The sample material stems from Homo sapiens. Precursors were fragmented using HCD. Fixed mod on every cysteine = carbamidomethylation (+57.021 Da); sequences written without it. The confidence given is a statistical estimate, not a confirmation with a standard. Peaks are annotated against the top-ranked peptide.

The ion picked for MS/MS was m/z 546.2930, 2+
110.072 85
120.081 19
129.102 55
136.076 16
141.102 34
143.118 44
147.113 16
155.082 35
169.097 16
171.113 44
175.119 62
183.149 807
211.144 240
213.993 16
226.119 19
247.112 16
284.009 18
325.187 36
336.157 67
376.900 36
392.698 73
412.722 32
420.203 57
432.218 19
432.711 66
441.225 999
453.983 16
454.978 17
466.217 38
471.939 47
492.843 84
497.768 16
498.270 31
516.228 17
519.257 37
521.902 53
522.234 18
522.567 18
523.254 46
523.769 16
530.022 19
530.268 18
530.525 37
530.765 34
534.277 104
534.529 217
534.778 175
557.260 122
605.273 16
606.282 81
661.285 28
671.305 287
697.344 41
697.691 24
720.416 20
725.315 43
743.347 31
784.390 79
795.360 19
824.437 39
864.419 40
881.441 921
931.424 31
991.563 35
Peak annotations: 175.119: y(1)+ +R, 420.203: y(3)+ +NM, 557.260: y(4)+ +H, 671.305: y(5)+ +N, 336.157: y(5)++, 784.390: y(6)+ +L, 392.698: y(6)++, 881.441: y(7)+ +P, 441.225: y(7)++, 497.768: y(8)++ +I, 211.144: b(2)+ +PI, 864.419: y(7)-NH3+, 432.711: y(7)-NH3++, 183.149: a(2)+, 325.187: int PLN, 110.072: immonium H
Rank 1: PIPLNHNMR (prob. 0.99)
Modified residues: none
Calculated monoisotopic mass: 1090.5706 Da
Explained intensity: 68%
Bond coverage: 7 of 8
Source protein: Mediator of RNA polymerase II transcription subunit 1 (MED1, Q15648)
Order not fixed by the main ion series: N7-M8